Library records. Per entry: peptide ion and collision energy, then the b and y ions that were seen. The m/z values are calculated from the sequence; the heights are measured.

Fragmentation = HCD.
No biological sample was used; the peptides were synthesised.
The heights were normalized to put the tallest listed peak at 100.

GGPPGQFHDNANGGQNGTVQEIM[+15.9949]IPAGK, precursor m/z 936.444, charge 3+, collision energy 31
[115.05,1] b2
[147.11,3] y1
[204.13,16] y2
[212.10,5] b3
[275.17,10] y3
[309.16,2] b4
[366.18,2] b5
[372.22,100] y4
[389.69,1] b8^2
[447.20,2] b9^2
[485.31,6] y5
[494.24,4] b6
[504.22,2] b10^2
[539.74,2] b11^2
[596.76,1] b12^2
[632.34,12] y6
[641.30,3] b7
[653.78,1] b14^2
[745.43,11] y7
[774.83,2] b16^2
[778.36,3] b8
[874.47,12] y8
[967.43,4] b20^2
[1002.53,16] y9
[1007.43,7] b10
[1031.95,1] b21^2
[1078.47,7] b11
[1101.60,11] y10
[1192.51,6] b12
[1202.64,6] y11
[1249.53,2] b13
[1259.67,3] y12
[1267.08,1] b25^2
[1306.56,3] b14
[1434.61,1] b15

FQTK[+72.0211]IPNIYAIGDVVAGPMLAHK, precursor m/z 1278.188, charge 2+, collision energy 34
[147.11,3] y1
[276.13,100] b2
[284.17,28] y2
[355.21,18] y3
[377.18,31] b3
[468.29,9] y4
[569.31,2] y11^2
[577.30,27] b4
[599.33,3] y5
[690.38,9] b5
[696.39,29] y6
[753.41,54] y7
[824.44,44] y8
[923.51,24] y9
[1022.58,26] y10
[1137.61,9] y11
[1194.63,36] y12
[1307.71,14] y13
[1378.75,14] y14
[1541.81,18] y15
[1654.90,3] y16
[1865.99,41] y18

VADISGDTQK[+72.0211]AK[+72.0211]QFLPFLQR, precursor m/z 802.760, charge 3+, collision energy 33
[171.11,8] b2
[175.12,10] y1
[286.14,33] b3
[303.18,7] y2
[330.70,10] y5^2
[387.24,1] y6^2
[399.22,4] b4
[416.26,7] y3
[486.26,3] b5
[544.27,1] b10^2
[563.33,7] y4
[624.86,1] y9^2
[658.30,3] b7
[660.38,100] y10^2
[660.38,100] y5
[679.84,1] b12^2
[759.35,3] b8
[773.47,29] y6
[887.41,5] b9
[920.54,39] y7
[1048.59,33] y8
[1087.53,7] b10
[1158.56,7] b11
[1248.71,18] y9
[1319.75,13] y10
[1358.68,2] b12
[1519.86,2] y11

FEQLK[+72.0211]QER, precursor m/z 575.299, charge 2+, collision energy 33
[175.12,24] y1
[277.12,29] b2
[304.16,17] y2
[316.67,5] y4^2
[373.21,4] y5^2
[405.18,20] b3
[432.22,41] y3
[437.24,2] y6^2
[518.26,7] b4
[632.34,72] y4
[745.42,73] y5
[873.48,100] y6
[1002.52,25] y7

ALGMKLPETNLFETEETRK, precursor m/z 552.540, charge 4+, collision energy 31
[147.11,48] y1
[185.13,55] b2
[242.15,25] b3
[251.15,13] b5^2
[255.14,5] y6^3
[298.15,6] y7^3
[303.21,6] y2
[347.17,4] y8^3
[356.21,2] b7^2
[382.20,24] y6^2
[446.72,6] y7^2
[520.26,27] y8^2
[528.28,20] b10^2
[531.93,14] y13^3
[533.30,24] y4
[576.80,7] y9^2
[614.37,20] b6
[633.82,9] y10^2
[675.01,50] y17^3
[684.34,1] y11^2
[711.42,6] b7
[712.71,16] y18^3
[763.39,65] y6
[773.40,2] b14^2
[797.39,100] y13^2
[840.46,5] b8
[853.93,27] y14^2
[892.44,41] y7
[983.50,2] y16^2
[1039.51,23] y8
[1055.56,4] b10
[1152.59,3] y9
[1367.68,11] y11

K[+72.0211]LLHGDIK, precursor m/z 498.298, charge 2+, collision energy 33
[147.11,100] y1
[260.20,96] y2
[314.21,31] b2
[368.70,8] b6^2
[427.29,17] b3
[432.25,21] y4
[564.35,20] b4
[569.30,39] y5
[621.37,13] b5
[682.39,55] y6
[736.40,100] b6
[795.47,54] y7
[849.48,17] b7